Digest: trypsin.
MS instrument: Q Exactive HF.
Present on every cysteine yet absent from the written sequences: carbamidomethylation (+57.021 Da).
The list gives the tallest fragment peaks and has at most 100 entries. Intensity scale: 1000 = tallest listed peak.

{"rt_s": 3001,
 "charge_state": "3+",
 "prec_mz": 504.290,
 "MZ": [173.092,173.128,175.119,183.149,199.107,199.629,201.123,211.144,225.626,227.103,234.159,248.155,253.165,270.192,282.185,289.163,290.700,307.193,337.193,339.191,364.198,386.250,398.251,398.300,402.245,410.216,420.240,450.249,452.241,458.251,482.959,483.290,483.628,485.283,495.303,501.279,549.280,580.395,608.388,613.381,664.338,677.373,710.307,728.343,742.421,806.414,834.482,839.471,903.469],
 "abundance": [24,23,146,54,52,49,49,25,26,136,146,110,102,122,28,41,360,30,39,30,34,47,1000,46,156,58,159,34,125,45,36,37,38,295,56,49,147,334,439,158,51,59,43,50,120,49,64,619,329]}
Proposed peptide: IRQPIPEKM(ox)INR
Probability: 99%
Not ruled out: none in contention
Chemical formula: C65H115N21O18S | Theoretical neutral mass: 1509.8450 Da | Share of listed intensity explained: 82% | Bond coverage: 10 of 11 | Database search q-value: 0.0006 | Precursor neutral mass: 1509.848 Da
Interpreted peaks: 175.119 = y1; 183.149 = int. PI-CO; 199.107 = int. PE-CO; 199.629 = b3 2+; 211.144 = int. PI; 227.103 = int. PE; 248.155 = b4 2+; 253.165 = b2-NH3; 270.192 = b2; 289.163 = y2; 307.193 = y5-CH4SO 2+; 339.191 = y5 2+; 398.251 = b3; 402.245 = y3; 420.240 = y7-CH4SO 2+; 452.241 = y7 2+; 482.959 = prec-CH4SO 3+; 483.290 = prec-CH4SO 3+ iso1; 483.628 = prec-CH4SO 3+ iso2; 485.283 = y4-CH4SO; 495.303 = b4; 549.280 = y4; 580.395 = a5; 608.388 = b5; 613.381 = y5-CH4SO; 677.373 = y5; 742.421 = y6-CH4SO; 806.414 = y6; 834.482 = b7; 839.471 = y7-CH4SO; 903.469 = y7